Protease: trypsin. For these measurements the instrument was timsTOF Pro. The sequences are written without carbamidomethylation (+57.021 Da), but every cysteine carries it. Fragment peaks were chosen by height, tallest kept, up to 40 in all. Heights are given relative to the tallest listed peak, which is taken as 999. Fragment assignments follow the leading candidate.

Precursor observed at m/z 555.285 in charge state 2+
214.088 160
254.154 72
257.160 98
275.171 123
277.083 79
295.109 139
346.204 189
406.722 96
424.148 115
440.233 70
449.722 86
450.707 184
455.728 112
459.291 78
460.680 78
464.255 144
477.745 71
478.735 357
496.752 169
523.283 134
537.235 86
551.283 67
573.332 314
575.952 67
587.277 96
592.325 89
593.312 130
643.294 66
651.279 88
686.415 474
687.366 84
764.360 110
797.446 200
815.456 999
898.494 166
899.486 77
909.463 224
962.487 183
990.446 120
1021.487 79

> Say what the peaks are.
{"y2": 275.171, "y3": 346.204, "y4": 459.291, "y5": 573.332, "y6": 686.415, "y7": 815.456, "y8": 962.487, "b2": 295.109, "b3": 424.148, "b4": 537.235, "b5": 651.279, "b6": 764.360, "y2-H2O": 257.160, "y7-H2O": 797.446, "y8-CH4SO": 898.494, "b5-CH4SO": 587.277, "prec-CH4SO²⁺": 523.283, "int M(+15.99)E": 277.083}

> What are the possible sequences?
FM(+15.99)ELNLAQK
Reliability: near certain